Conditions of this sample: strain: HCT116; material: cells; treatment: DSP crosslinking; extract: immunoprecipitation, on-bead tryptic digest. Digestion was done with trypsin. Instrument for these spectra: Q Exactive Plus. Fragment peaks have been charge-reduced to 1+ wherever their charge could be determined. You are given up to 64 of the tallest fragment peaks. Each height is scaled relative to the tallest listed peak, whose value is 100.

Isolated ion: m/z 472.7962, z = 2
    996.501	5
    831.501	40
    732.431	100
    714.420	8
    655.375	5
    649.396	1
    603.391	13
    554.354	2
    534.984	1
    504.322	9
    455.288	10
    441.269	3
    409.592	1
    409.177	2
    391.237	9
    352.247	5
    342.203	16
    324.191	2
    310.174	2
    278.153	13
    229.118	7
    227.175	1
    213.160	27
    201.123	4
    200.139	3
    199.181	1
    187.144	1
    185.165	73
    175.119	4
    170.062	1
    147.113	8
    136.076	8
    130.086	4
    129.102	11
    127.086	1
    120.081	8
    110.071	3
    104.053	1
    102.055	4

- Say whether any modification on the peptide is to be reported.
  No, none to report.

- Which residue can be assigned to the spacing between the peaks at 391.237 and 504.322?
  The spacing of 113.085 matches leucine or isoleucine (L/I), whose residue mass is 113.084.

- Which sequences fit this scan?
  IVEVLLMK
Posterior probability: 99%

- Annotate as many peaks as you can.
  102.055 [immonium E], 104.053 [immonium M], 129.102 [y1-H2O], 130.086 [y1-NH3], 147.113 [y1], 185.165 [a2], 199.181 [internal-LL-CO], 201.123 [internal-VE-CO], 213.160 [b2], 227.175 [internal-LL], 229.118 [internal-VE], 278.153 [y2], 324.191 [b3-H2O], 342.203 [b3], 391.237 [y3], 441.269 [b4], 455.288 [internal-EVLL], 504.322 [y4], 554.354 [b5], 603.391 [y5], 714.420 [y6-H2O], 732.431 [y6], 831.501 [y7]

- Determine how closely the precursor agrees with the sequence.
  With a calculated m/z of 472.7961, the error comes to +0.2 ppm.

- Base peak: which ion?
  The signal at m/z 732.431 corresponds to y6, namely the last 6 residues (EVLLMK), charge 1+.